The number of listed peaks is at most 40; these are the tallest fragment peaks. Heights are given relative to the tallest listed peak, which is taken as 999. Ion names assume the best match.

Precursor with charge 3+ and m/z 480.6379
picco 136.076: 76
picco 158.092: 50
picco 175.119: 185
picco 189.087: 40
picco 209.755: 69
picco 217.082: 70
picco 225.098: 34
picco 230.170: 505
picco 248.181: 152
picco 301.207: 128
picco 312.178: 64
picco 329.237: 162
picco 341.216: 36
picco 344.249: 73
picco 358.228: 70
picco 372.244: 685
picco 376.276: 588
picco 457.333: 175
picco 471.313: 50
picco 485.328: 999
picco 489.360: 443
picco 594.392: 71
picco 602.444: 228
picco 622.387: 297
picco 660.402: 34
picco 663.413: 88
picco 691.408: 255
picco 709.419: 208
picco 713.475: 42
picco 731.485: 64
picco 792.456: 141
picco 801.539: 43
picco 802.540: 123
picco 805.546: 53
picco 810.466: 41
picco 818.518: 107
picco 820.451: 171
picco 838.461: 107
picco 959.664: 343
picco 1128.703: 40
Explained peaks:
mz,ion
376.276,y1
489.360,y2
602.444,y3
731.485,y4
818.518,y5
301.207,b1
372.244,b2
485.328,b3
622.387,b4
709.419,b5
838.461,b6
713.475,y4-H2O
691.408,b5-H2O
820.451,b6-H2O
344.249,a2
457.333,a3
594.392,a4
810.466,a6
189.087,int. SE-CO
217.082,int. SE
225.098,int. HS
230.170,intact tag
What it could be:
* (+229.16)-AAIHSEIIK(+229.16) - 99%
Calculated mass: 1438.8913 Da | Intensity explained: 75% | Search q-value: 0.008 | Specificity: one end was not made by the enzyme

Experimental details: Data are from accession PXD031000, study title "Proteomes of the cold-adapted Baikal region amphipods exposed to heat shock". Sample details: organism: Eulimnogammarus verrucosus; material: whole body; mixed conditions: heat shock (24.6 °C, 24 h), control 6 °C before and after exposition, pooled reference. Protease for the digest: trypsin. The instrument used was Q Exactive. The peak lists were processed by MaxQuant, which moves fragments of known charge to their 1+ m/z.